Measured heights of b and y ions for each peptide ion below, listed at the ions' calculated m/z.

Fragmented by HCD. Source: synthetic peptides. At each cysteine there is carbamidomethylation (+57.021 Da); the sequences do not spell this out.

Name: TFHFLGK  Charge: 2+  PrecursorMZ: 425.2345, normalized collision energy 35
```
147.1128 ... 453 y1
204.1343 ... 735 y2
249.1234 ... 100 b2
301.1765 ... 999 y5 2+
317.2183 ... 468 y3
374.7107 ... 329 y6 2+
386.1823 ... 565 b3
464.2867 ... 753 y4
533.2507 ... 180 b4
601.3456 ... 807 y5
703.3562 ... 42 b6
748.4141 ... 68 y6
```

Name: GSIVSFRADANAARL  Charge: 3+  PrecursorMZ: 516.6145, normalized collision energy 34
```
132.1019 ... 12 y1
145.0608 ... 27 b2
258.1448 ... 70 b3
288.2030 ... 9 y2
357.2133 ... 11 b4
359.2401 ... 18 y3
430.2773 ... 25 y4
467.2431 ... 4 b9 2+
479.2649 ... 24 y9 2+
544.3202 ... 40 y5
552.7991 ... 125 y10 2+
559.7831 ... 2 b11 2+
596.3151 ... 968 y11 2+
615.3573 ... 93 y6
645.8493 ... 999 y12 2+
702.3913 ... 125 y13 2+
730.3842 ... 22 y7
801.4213 ... 41 y8
933.4789 ... 6 b9
1004.5160 ... 7 b10
```

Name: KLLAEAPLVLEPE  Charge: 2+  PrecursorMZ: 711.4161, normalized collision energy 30
```
148.0604 ... 36 y1
242.1863 ... 2 b2
245.1132 ... 999 y2
313.6972 ... 1 b6 2+
355.2704 ... 5 b3
362.2236 ... 8 b7 2+
374.1558 ... 14 y3
418.7657 ... 5 b8 2+
426.3075 ... 7 b4
468.2999 ... 18 b9 2+
487.2399 ... 2 y4
524.8419 ... 7 b10 2+
555.3501 ... 16 b5
586.3083 ... 1 y5
589.3632 ... 2 b11 2+
626.3872 ... 50 b6
723.4399 ... 3 b7
796.4451 ... 3 y7
836.5240 ... 36 b8
867.4822 ... 1 y8
935.5924 ... 84 b9
1048.6765 ... 43 b10
1177.7191 ... 87 b11
```

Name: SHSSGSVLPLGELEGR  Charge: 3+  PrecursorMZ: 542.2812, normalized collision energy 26
```
225.0982 ... 30 b2
232.1404 ... 51 y2
321.6457 ... 28 b7 2+
361.1830 ... 58 y3
378.1878 ... 83 b8 2+
426.7141 ... 121 b9 2+
435.7376 ... 999 y8 2+
456.1837 ... 8 b5
474.2671 ... 90 y4
483.2562 ... 7 b10 2+
492.2797 ... 67 y9 2+
511.7669 ... 8 b11 2+
543.2158 ... 94 b6
603.3097 ... 85 y5
642.2842 ... 568 b7
660.3311 ... 585 y6
755.3682 ... 595 b8
773.4152 ... 193 y7
870.4680 ... 832 y8
965.5051 ... 6 b10
983.5520 ... 11 y9
```

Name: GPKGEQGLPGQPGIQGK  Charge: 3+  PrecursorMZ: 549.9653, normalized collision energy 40
```
147.1128 ... 196 y1
155.0815 ... 427 b2
204.1343 ... 134 y2
235.1239 ... 91 b5 2+
283.1765 ... 136 b3
300.1792 ... 105 y6 2+
327.6639 ... 25 b7 2+
332.1928 ... 203 y3
340.1979 ... 67 b4
432.7323 ... 34 b9 2+
441.2456 ... 130 y9 2+
445.2769 ... 56 y4
469.2405 ... 102 b5
502.2984 ... 110 y5
597.2991 ... 51 b6
599.3511 ... 999 y6
654.3206 ... 428 b7
767.4046 ... 248 b8
784.4312 ... 104 y8
864.4574 ... 28 b9
881.4839 ... 287 y9
1049.5375 ... 21 b11
```

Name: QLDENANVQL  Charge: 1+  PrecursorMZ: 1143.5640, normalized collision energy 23
```
260.1605 ... 64 y2
473.2718 ... 68 y4
486.2195 ... 41 b4
544.3090 ... 46 y5
600.2624 ... 115 b5
658.3519 ... 51 y6
671.2995 ... 233 b6
785.3424 ... 304 b7
787.3945 ... 55 y7
884.4108 ... 999 b8
902.4214 ... 70 y8
1012.4694 ... 515 b9
```